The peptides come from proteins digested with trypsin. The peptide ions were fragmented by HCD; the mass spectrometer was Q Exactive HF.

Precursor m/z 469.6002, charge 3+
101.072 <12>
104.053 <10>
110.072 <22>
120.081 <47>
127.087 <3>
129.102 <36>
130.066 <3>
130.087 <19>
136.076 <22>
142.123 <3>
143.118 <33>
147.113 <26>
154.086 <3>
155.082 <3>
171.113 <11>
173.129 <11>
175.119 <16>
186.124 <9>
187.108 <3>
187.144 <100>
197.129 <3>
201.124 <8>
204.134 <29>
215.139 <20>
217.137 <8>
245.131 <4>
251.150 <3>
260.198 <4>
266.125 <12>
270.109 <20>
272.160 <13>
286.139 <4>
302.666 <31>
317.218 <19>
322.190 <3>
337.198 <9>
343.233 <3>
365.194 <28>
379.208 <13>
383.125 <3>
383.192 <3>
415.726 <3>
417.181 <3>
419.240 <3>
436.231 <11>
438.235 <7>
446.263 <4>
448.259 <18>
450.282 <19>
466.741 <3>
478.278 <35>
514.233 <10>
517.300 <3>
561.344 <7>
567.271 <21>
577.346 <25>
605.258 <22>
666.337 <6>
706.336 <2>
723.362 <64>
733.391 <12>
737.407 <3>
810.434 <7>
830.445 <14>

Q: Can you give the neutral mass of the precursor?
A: Result 1405.779 Da; calc: (m/z − 1.00728) × 3.

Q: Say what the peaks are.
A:
* 147.113 = y1 +K
* 204.134 = y2 +G
* 317.218 = y3 +I
* 448.259 = y4 +M
* 561.344 = y5 +I
* 733.391 = y7 +GD
* 830.445 = y8 +P
* 415.726 = y8^2
* 365.194 = b4
* 478.278 = b5 +I
* 577.346 = b6 +V
* 130.087 = y1-17
* 186.124 = y2-18
* 187.108 = y2-17
* 129.102 = a2
* 337.198 = a4
* 450.282 = a5
* 266.125 = GAH internal
* 270.109 = PGD internal
* 286.139 = GDI internal
* 322.190 = AHI internal
* 379.208 = GAHI internal
* 383.192 = PGDI internal
* 417.181 = GDIM internal
* 514.233 = PGDIM internal
* 104.053 = imm. M
* 110.072 = imm. H

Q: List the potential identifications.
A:
#1 VGAHIVPGDIMIGK, 99%

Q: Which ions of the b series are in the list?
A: b4, b5 and b6.

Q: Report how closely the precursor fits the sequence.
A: m/z calculated: 469.5990. Resulting error: +2.6 ppm.